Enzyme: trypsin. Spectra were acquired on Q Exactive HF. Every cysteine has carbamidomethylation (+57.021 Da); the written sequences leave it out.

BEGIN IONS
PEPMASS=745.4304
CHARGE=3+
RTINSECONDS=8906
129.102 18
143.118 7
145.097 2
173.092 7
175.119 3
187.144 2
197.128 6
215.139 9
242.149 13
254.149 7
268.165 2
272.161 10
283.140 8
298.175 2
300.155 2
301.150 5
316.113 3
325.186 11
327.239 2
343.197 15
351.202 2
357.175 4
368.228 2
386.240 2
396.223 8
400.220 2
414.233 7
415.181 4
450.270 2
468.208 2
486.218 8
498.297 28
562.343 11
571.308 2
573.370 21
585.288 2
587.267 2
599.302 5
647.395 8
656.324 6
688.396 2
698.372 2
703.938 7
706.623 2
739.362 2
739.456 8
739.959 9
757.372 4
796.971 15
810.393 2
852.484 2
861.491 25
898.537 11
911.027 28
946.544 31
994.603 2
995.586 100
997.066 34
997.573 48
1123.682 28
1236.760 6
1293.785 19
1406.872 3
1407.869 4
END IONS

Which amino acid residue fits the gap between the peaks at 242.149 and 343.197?
The observed gap, 101.048, agrees with the residue mass of threonine (T), 101.048.

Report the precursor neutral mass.
Computed: 2233.269 Da. Method: (m/z − 1.00728) × 3.

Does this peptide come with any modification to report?
Yes; deamidation on N17.

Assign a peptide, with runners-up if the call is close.
1. AGITAVEDALGIKPPLN[+0.9840]ALLTR (confidence 0.99)

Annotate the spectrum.
y9 at 995.586 | y19++ M+1 at 997.573 | y19++ at 997.066 | y18++ at 946.544 | y10 at 1123.682 | y17++ at 911.027 | y9++ at 498.297 | y16++ at 861.491 | y5 at 573.370 | y12 at 1293.785 | b4 at 343.197 | y15++ at 796.971 | b3 at 242.149 | y10++ at 562.343 | b4-H2O at 325.186 | y8 at 898.537 | int GIT at 272.161 | y14++ M+1 at 739.959 | int IT at 215.139 | y14++ at 739.456 | b5-H2O at 396.223 | y12++ at 647.395 | y13++ at 703.938 | b5 at 414.233 | int TA at 173.092 | int GIT-H2O at 254.149 | int IT-H2O at 197.128 | y11 at 1236.760 | int DALG at 357.175 | int AVED at 415.181 | b8 at 757.372 | y13 M+1 at 1407.869 | y1 at 175.119 | int EDA at 316.113 | y13 at 1406.872 | int TA-CO at 145.097 | int AVE at 300.155 | b8-H2O at 739.362 | a5 at 386.240 | y6 at 688.396 | int IT-CO at 187.144 | b9-H2O at 810.393 | y16-H2O++ at 852.484

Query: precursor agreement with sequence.
That is an error of +0.5 ppm, since the calculated m/z is 745.4300.

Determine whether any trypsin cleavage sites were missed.
The peptide contains none.